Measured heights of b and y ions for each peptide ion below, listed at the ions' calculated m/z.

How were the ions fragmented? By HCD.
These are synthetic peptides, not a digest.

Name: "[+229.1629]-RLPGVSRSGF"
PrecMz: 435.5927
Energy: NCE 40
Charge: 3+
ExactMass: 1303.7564
mz_array: [166.086, 193.639, 223.108, 250.181, 298.708, 310.140, 327.218, 376.753, 403.711, 420.269, 466.241, 553.273, 652.341, 709.363, 752.498, 806.416, 839.530, 919.500]
intensity_array: [62, 100, 16, 7, 3, 7, 20, 22, 11, 26, 7, 79, 27, 72, 4, 51, 2, 8]
annotation: ["y1", "b1++", "y2", "b2++", "b3++", "y3", "b4++", "b5++", "y8++", "b6++", "y4", "y5", "y6", "y7", "b5", "y8", "b6", "y9"]

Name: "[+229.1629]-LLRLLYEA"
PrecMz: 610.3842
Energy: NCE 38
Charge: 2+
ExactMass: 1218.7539
mz_array: [219.098, 343.254, 363.265, 382.161, 419.807, 456.338, 501.339, 565.860, 612.439, 725.523, 764.430, 838.608, 877.514, 1001.671]
intensity_array: [9, 26, 15, 10, 34, 15, 37, 100, 6, 3, 6, 11, 20, 5]
annotation: ["y2", "b1", "b4++", "y3", "b5++", "b2", "b6++", "b7++", "b3", "b4", "y6", "b5", "y7", "b6"]

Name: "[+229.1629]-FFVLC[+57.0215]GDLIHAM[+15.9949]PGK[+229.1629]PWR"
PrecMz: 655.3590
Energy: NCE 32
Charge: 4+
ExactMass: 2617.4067
mz_array: [175.119, 377.239, 442.243, 458.251, 479.938, 485.295, 517.632, 524.307, 555.975, 558.813, 574.982, 594.331, 623.375, 628.325, 662.861, 666.020, 716.386, 719.403, 721.062, 736.460, 751.905, 775.945, 833.458, 861.969, 896.490, 941.984, 953.512, 969.583, 998.527, 1068.539, 1181.623, 1294.707]
intensity_array: [8, 11, 50, 8, 12, 23, 19, 30, 3, 14, 5, 48, 84, 16, 100, 5, 12, 33, 3, 50, 5, 9, 5, 20, 5, 12, 2, 6, 3, 33, 12, 6]
annotation: ["y1", "b1", "y9+++", "y3", "y10+++", "y6++", "y11+++", "b2", "y12+++", "y7++", "y13+++", "y8++", "b3", "y14+++", "y9++", "y15+++", "b10++", "y10++", "b15+++", "b4", "b11++", "y11++", "y12++", "y13++", "b5", "y14++", "b6", "y6", "y15++", "b7", "b8", "b9"]

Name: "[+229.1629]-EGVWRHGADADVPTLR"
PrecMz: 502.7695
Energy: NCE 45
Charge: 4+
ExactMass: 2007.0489
mz_array: [175.119, 243.655, 288.203, 332.186, 359.213, 389.251, 413.214, 416.234, 429.245, 486.303, 515.303, 526.285, 561.804, 585.372, 619.317, 654.836, 700.399, 701.382, 712.349]
intensity_array: [100, 17, 12, 14, 14, 42, 12, 14, 12, 95, 22, 12, 22, 11, 61, 5, 5, 9, 30]
annotation: ["y1", "y4++", "y2", "b6+++", "b1", "y3", "b9+++", "b2", "b5++", "y4", "b3", "b7++", "b8++", "y5", "b9++", "b10++", "y6", "b4", "b11++"]

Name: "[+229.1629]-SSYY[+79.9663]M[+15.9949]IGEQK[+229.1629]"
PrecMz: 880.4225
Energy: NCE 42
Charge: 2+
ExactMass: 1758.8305
mz_array: [317.202, 376.276, 404.234, 504.334, 567.298, 633.377, 690.398, 803.482, 810.327, 957.363, 1193.547]
intensity_array: [100, 95, 92, 79, 87, 22, 84, 26, 45, 5, 11]
annotation: ["b1", "y1", "b2", "y2", "b3", "y3", "y4", "y5", "b4", "b5", "y7"]

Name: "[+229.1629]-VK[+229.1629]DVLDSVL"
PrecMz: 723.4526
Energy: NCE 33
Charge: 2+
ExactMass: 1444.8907
mz_array: [132.102, 231.170, 329.239, 450.800, 507.342, 564.855, 608.371, 645.382, 657.905, 801.523, 900.592, 1013.676, 1117.667, 1128.703, 1215.735]
intensity_array: [1, 3, 3, 11, 14, 100, 81, 1, 69, 2, 2, 2, 2, 3, 2]
annotation: ["y1", "y2", "b1", "b4++", "b5++", "b6++", "b7++", "y6", "b8++", "b3", "b4", "b5", "y8", "b6", "b7"]